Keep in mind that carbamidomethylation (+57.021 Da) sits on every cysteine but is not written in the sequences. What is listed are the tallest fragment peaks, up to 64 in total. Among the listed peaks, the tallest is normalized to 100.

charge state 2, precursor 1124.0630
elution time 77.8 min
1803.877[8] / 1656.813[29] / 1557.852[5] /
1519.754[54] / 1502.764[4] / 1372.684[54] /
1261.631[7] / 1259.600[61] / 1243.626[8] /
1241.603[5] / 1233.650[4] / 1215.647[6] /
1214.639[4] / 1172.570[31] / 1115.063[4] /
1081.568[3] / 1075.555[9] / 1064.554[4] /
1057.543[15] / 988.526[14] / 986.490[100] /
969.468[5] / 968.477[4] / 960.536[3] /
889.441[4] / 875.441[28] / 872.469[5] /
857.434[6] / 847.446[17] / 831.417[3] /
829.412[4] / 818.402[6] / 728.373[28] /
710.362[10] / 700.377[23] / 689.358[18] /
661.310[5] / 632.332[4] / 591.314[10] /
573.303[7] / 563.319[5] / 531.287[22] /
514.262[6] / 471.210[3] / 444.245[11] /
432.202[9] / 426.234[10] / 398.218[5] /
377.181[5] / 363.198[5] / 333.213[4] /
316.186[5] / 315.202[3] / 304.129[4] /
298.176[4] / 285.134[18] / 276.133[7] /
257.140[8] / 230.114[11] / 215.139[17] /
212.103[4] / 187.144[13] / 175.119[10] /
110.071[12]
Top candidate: TLTQFHFLSWPAEGTPASTR
Certainty: very high, 99%
Modified residues: none
Formula: C103H151N27O30
Calculated mass: 2246.1120 Da
Mass error: -0.3 ppm
Backbone bonds with an ion: 16 of 19
Protein's organism: Homo sapiens
Neutral mass: 2246.111 Da
Annotated peaks:
| m/z | ion |
|---|---|
| 175.119 | y1 |
| 363.198 | y3 |
| 531.287 | y5 |
| 632.332 | y6 |
| 689.358 | y7 |
| 818.402 | y8 |
| 889.441 | y9 |
| 986.490 | y10 |
| 1172.570 | y11 |
| 1259.600 | y12 |
| 1372.684 | y13 |
| 1519.754 | y14 |
| 1656.813 | y15 |
| 1803.877 | y16 |
| 215.139 | b2 |
| 316.186 | b3 |
| 444.245 | b4 |
| 591.314 | b5 |
| 728.373 | b6 |
| 875.441 | b7 |
| 988.526 | b8 |
| 1075.555 | b9 |
| 1261.631 | b10 |
| 514.262 | y5-NH3 |
| 968.477 | y10-H2O |
| 969.468 | y10-NH3 |
| 298.176 | b3-H2O |
| 426.234 | b4-H2O |
| 573.303 | b5-H2O |
| 710.362 | b6-H2O |
| 857.434 | b7-H2O |
| 1057.543 | b9-H2O |
| 1243.626 | b10-H2O |
| 187.144 | a2 |
| 563.319 | a5 |
| 700.377 | a6 |
| 847.446 | a7 |
| 960.536 | a8 |
| 1115.063 | precursor-H2O²⁺ |
| 212.103 | int(TQ-H2O) |
| 230.114 | int(TQ) |
| 257.140 | int(FH-CO) |
| 276.133 | int(QF) |
| 285.134 | int(FH) |
| 377.181 | int(TQF) |
| 398.218 | int(HFL) |
| 432.202 | int(FHF) |
| 110.071 | H immonium |

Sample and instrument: Biological source: Homo sapiens. The peptides result from digestion with trypsin. The method of fragmentation was HCD.